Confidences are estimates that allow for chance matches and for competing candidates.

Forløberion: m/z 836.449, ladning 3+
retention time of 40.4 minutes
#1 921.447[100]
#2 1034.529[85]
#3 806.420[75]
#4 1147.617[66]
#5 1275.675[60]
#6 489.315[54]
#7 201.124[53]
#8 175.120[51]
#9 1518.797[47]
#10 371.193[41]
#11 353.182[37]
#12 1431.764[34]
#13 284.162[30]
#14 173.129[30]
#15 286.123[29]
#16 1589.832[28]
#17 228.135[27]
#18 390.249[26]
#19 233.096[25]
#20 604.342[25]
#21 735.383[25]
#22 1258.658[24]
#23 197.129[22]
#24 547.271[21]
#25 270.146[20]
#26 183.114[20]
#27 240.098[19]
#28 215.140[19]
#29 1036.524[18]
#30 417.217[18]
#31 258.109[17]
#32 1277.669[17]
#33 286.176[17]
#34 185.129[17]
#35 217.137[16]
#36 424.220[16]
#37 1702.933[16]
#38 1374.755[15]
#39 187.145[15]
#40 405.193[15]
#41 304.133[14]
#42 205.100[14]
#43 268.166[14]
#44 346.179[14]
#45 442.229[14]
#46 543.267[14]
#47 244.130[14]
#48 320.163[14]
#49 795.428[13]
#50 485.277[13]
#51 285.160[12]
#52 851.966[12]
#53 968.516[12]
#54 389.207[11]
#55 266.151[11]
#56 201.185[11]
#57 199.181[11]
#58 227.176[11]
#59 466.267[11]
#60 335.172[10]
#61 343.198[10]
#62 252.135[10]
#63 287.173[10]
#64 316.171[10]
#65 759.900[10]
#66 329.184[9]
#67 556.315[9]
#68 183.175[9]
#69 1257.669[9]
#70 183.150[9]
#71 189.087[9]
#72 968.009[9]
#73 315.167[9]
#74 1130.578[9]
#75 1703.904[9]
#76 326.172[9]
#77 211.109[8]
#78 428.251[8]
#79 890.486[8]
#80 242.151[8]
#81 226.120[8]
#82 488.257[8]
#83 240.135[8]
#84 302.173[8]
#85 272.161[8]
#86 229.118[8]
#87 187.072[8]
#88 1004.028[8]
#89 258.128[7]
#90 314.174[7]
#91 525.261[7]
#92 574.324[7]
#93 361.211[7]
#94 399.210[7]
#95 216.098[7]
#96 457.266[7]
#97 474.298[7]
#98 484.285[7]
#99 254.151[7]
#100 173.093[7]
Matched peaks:
  173.093 internal AT
  173.129 a_2
  175.120 y_1
  183.114 b_2-H2O
  185.129 internal LA
  187.072 internal DA
  187.145 internal TL-CO
  189.087 internal ST
  197.129 internal TL-H2O
  199.181 internal LL-CO
  201.124 b_2
  205.100 internal TM-CO
  215.140 internal TL
  216.098 internal ASG
  226.120 internal SGV-H2O
  227.176 internal LL
  228.135 internal VQ
  229.118 internal LD
  233.096 internal TM
  242.151 internal QL
  244.130 internal SGV
  254.151 internal LAS-H2O
  268.166 internal TLA-H2O
  270.146 b_3-H2O
  272.161 internal LAS
  284.162 internal STL-H2O
  286.123 internal ATM-H2O
  286.176 internal TLA
  302.173 internal STL
  304.133 internal ATM
  315.167 internal ASGV
  316.171 internal MLA
  329.184 internal LASG
  346.179 internal TML
  361.211 a_4
  371.193 b_4-H2O
  389.207 b_4
  390.249 y_3
  417.217 internal LATM
  489.315 y_4
  604.342 y_5
  735.383 y_6
  759.900 y_14++
  795.428 y_15++
  806.420 y_7
  851.966 y_16++
  921.447 y_8
  968.009 y_18++
  968.516 y_18++ iso1
  1034.529 y_9
  1147.617 y_10
  1257.669 y_11-H2O
  1258.658 y_11-NH3
  1275.675 y_11
  1374.755 y_12
  1431.764 y_13
  1518.797 y_14
  1589.832 y_15
  1702.933 y_16
Match: LSSTLATMLASGVQLLDAMDVSKR
Confidence: 0.99
Also possible: none in contention
Formula: C106H187N29O36S2
Calculated monoisotopic mass: 2506.3135 Da
Cleavages seen: 18 of 23
Protein: General secretion pathway protein F (gspF, A0A0K2GC48)
Position in protein: 279-302
Species: Nitrospira moscoviensis
Order not fixed by the main ion series: L1-S2, S3-T4, L5-A6, T7-M8, S22-K23

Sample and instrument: Origin (species): Nitrospira moscoviensis. Conditions of this sample: strain: M-1; genome: NZ_CP011801.1; material: cells; medium: NOB mineral salts medium with nitrite; setting: membrane bioreactor, steady state; extract: membrane protein fraction (DDM solubilised). The digesting enzyme was trypsin. For these measurements the instrument was Q Exactive.